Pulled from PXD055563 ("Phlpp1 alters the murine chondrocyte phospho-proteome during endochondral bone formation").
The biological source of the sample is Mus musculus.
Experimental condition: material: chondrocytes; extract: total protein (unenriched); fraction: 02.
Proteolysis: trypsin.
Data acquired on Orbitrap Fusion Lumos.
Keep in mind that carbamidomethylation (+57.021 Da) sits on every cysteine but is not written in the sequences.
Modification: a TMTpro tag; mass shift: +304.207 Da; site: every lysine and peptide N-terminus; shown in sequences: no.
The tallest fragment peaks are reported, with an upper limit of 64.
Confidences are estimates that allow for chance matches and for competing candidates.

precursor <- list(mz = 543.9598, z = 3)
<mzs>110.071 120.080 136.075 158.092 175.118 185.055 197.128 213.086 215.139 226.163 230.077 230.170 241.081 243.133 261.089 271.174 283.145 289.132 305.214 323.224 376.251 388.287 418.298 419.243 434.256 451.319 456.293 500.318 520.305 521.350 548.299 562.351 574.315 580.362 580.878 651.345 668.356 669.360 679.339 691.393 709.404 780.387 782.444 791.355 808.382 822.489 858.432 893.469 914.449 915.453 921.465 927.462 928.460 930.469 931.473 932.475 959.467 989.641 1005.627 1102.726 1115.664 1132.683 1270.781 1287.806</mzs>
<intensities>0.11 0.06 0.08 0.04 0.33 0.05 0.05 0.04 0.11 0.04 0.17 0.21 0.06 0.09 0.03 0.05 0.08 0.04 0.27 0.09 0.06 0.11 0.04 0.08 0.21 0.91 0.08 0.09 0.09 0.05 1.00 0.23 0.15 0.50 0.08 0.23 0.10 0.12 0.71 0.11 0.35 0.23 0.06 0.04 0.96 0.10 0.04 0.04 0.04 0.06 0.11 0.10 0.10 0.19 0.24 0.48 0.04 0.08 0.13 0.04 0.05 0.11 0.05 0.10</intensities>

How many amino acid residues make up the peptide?
It has 8 residues.

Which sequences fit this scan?
ENMELEEK [secure, 99%]

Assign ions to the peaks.
215.139 int EL-CO | 226.163 y1 2+ | 243.133 int EL | 261.089 int ME | 305.214 cleaved tag | 434.256 b1 | 451.319 y1 | 520.305 a2 | 548.299 b2 | 562.351 y2-H2O | 580.362 y2 | 651.345 a3 | 679.339 b3 | 691.393 y3-H2O | 709.404 y3 | 780.387 a4 | 791.355 b4-NH3 | 808.382 b4 | 822.489 y4 | 893.469 a5 | 921.465 b5

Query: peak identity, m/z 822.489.
That's y4 at m/z 822.489, in other words the last 4 residues (LEEK), charge 1+.

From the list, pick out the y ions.
y1, y2, y3 and y4.

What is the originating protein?
SWI/SNF-related matrix-associated actin-dependent regulator of chromatin subfamily A member 5 (Smarca5, Q91ZW3), residues 1010 to 1017.

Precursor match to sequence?
Theoretical m/z 543.9598; mass error -0.1 ppm.